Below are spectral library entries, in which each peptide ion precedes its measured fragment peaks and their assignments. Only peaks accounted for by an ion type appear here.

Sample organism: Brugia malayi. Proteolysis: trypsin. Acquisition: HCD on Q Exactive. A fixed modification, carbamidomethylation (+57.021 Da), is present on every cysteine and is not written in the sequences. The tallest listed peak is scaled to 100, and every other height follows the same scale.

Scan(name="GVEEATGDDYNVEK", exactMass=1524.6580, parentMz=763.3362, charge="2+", data=[(102.055, 23, "imm E"), (129.102, 100, "a(2)"), (130.086, 8, "y(1)-NH3"), (136.075, 20, "imm Y"), (147.112, 15, "y(1)"), (155.081, 4, "int(AT-H2O)"), (157.097, 43, "b(2)"), (159.076, 3, "int(TG)"), (173.091, 9, "int(AT)"), (183.076, 5, "int(EA-H2O)"), (186.123, 2, "int(NV-CO)"), (201.086, 10, "int(EA)"), (214.118, 4, "int(NV)"), (229.117, 2, "int(VE)"), (231.097, 10, "int(EE-CO)"), (241.081, 18, "int(EE-H2O)"), (258.144, 16, "a(3)"), (259.091, 20, "int(EE)"), (274.102, 5, "int(TGD)"), (276.154, 16, "y(2)"), (278.113, 7, "int(YN)"), (286.139, 16, "b(3)"), (288.081, 7, "int(GDD)"), (312.118, 10, "int(EEA-H2O)"), (330.128, 9, "int(EEA)"), (343.161, 2, "int(NVE)"), (375.223, 7, "y(3)"), (387.186, 2, "a(4)"), (389.128, 8, "int(TGDD)"), (393.140, 2, "int(DYN)"), (415.180, 7, "b(4)"), (458.222, 4, "a(5)"), (468.209, 2, "b(5)-H2O"), (486.218, 8, "b(5)"), (489.264, 9, "y(4)"), (547.242, 2, "y(10)-H2O++"), (569.253, 2, "b(6)-H2O"), (587.264, 2, "b(6)"), (652.328, 10, "y(5)"), (676.282, 5, "y(12)-H2O++"), (685.288, 2, "y(12)++"), (754.330, 13, "precursor-H2O++"), (767.352, 7, "y(6)"), (882.381, 11, "y(7)"), (939.401, 41, "y(8)"), (1040.449, 38, "y(9)"), (1111.489, 16, "y(10)"), (1222.510, 2, "y(11)-H2O"), (1240.533, 11, "y(11)")])
Certainty: 0.99

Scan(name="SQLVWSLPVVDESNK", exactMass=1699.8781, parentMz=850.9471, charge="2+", data=[(101.071, 6, "imm Q"), (102.055, 3, "imm E"), (129.102, 20, "y(1)-H2O"), (130.085, 3, "y(1)-NH3"), (147.112, 6, "y(1)"), (159.091, 18, "imm W"), (169.133, 21, "int(PV-CO)"), (173.127, 2, "int(SL-CO)"), (185.164, 5, "int(LV-CO)"), (187.106, 3, "int(VD-CO)"), (188.102, 3, "a(2)"), (197.127, 21, "int(PV)"), (198.086, 4, "b(2)-H2O"), (199.070, 9, "b(2)-NH3"), (201.122, 7, "int(SL)"), (211.143, 3, "int(LP)"), (213.158, 3, "int(LV)"), (214.154, 2, "int(QL-CO)"), (215.101, 4, "int(VD)"), (216.097, 100, "b(2)"), (217.081, 4, "int(ES)"), (242.148, 3, "int(QL)"), (244.128, 3, "y(2)-NH3"), (245.075, 6, "int(DE)"), (258.158, 2, "int(VW-CO)"), (261.154, 4, "y(2)"), (286.153, 3, "int(VW)"), (296.195, 5, "int(PVV)"), (298.174, 2, "int(SLP)"), (311.170, 2, "b(3)-H2O"), (312.154, 4, "b(3)-NH3"), (329.180, 43, "b(3)"), (344.143, 2, "int(VDE)"), (348.185, 4, "y(3)"), (397.241, 2, "int(SLPV)"), (400.254, 4, "a(4)"), (411.221, 10, "b(4)-NH3"), (428.248, 11, "b(4)"), (459.217, 3, "y(4)-H2O"), (477.228, 4, "y(4)"), (540.263, 4, "int(PVVDE)"), (592.254, 8, "y(5)"), (614.325, 5, "b(5)"), (691.322, 6, "y(6)"), (796.430, 4, "b(7)-H2O"), (814.437, 2, "b(7)"), (870.417, 3, "y(8)-NH3"), (887.442, 31, "y(8)"), (1000.529, 6, "y(9)"), (1087.556, 12, "y(10)"), (1273.637, 18, "y(11)"), (1372.703, 4, "y(12)")])
Certainty: 0.99

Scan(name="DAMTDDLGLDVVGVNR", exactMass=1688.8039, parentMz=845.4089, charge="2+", data=[(104.053, 73, "imm M"), (112.087, 7, "imm R-NH3"), (129.102, 11, "int(VG-CO)"), (143.117, 11, "int(LG-CO)"), (157.097, 8, "int(VG)"), (158.092, 7, "y(1)-NH3"), (159.076, 32, "a(2)"), (171.112, 14, "int(LG)"), (171.148, 4, "int(VV-CO)"), (175.118, 30, "y(1)"), (186.124, 4, "int(VN-CO)"), (187.071, 36, "b(2)"), (187.107, 8, "int(DV-CO)"), (199.071, 8, "int(TD-H2O)"), (199.144, 6, "int(VV)"), (201.123, 12, "int(DL-CO)"), (205.100, 9, "int(MT-CO)"), (214.118, 4, "int(VN)"), (215.084, 7, "int(MT-H2O)"), (215.101, 6, "int(DV)"), (217.081, 16, "int(TD)"), (229.118, 13, "int(DL)"), (231.060, 6, "int(DD)"), (233.094, 14, "int(MT)"), (256.164, 6, "int(VVG)"), (272.134, 25, "y(2)-NH3"), (286.138, 20, "int(DLG)"), (289.161, 29, "y(2)"), (318.111, 17, "b(3)"), (330.110, 5, "int(MTD-H2O)"), (332.107, 25, "int(TDD)"), (344.142, 4, "int(DDL)"), (348.121, 8, "int(MTD)"), (385.207, 5, "int(GLDV)"), (388.228, 10, "y(3)"), (401.146, 4, "b(4)-H2O"), (419.157, 11, "b(4)"), (428.223, 9, "y(4)-NH3"), (445.250, 57, "y(4)"), (463.148, 10, "int(MTDD)"), (516.171, 6, "b(5)-H2O"), (527.292, 4, "y(5)-NH3"), (534.182, 4, "b(5)"), (544.318, 32, "y(5)"), (631.197, 5, "b(6)-H2O"), (643.386, 42, "y(6)"), (649.211, 7, "b(6)"), (744.284, 8, "b(7)-H2O"), (758.412, 43, "y(7)"), (762.290, 13, "b(7)"), (836.398, 5, "precursor-H2O++"), (836.898, 6, "precursor-NH3++"), (871.495, 19, "y(8)"), (928.517, 100, "y(9)"), (1041.603, 20, "y(10)"), (1128.483, 5, "b(11)-H2O"), (1156.628, 18, "y(11)"), (1271.657, 13, "y(12)"), (1372.704, 13, "y(13)")])
Certainty: 0.99

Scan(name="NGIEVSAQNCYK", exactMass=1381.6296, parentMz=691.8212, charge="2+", data=[(101.071, 11, "imm Q"), (102.055, 11, "imm E"), (129.102, 23, "y(1)-H2O"), (130.086, 15, "y(1)-NH3"), (131.081, 8, "int(SA-CO)"), (133.043, 10, "imm C(cam)"), (136.075, 19, "imm Y"), (143.117, 19, "int(GI-CO)"), (144.076, 39, "a(2)"), (147.112, 18, "y(1)"), (155.044, 5, "b(2)-NH3"), (159.076, 12, "int(SA)"), (169.097, 4, "int(VS-H2O)"), (171.112, 12, "int(GI)"), (172.071, 100, "b(2)"), (187.107, 3, "int(VS)"), (200.102, 8, "int(AQ)"), (201.123, 11, "int(EV-CO)"), (211.107, 5, "int(EV-H2O)"), (215.138, 9, "int(IE-CO)"), (229.117, 6, "int(EV)"), (243.108, 9, "int(QN)"), (243.134, 10, "int(IE)"), (257.159, 10, "a(3)"), (267.144, 11, "b(3)-H2O"), (268.128, 30, "b(3)-NH3"), (275.080, 14, "int(NC)"), (285.155, 86, "b(3)"), (287.134, 5, "int(SAQ)"), (300.154, 3, "int(GIE)"), (310.175, 14, "y(2)"), (397.170, 8, "b(4)-NH3"), (401.176, 4, "int(SAQN)"), (403.138, 4, "int(QNC)"), (414.197, 20, "b(4)"), (470.205, 24, "y(3)"), (513.265, 6, "b(5)"), (567.221, 6, "y(4)-NH3"), (584.247, 20, "y(4)"), (606.294, 3, "y(10)++"), (683.305, 3, "precursor-NH3++"), (695.279, 9, "y(5)-NH3"), (712.305, 12, "y(5)"), (783.342, 20, "y(6)"), (853.344, 7, "y(7)-NH3"), (870.374, 71, "y(7)"), (952.414, 3, "y(8)-NH3"), (969.443, 39, "y(8)"), (1080.475, 9, "y(9)-H2O"), (1098.485, 57, "y(9)")])
Certainty: 0.99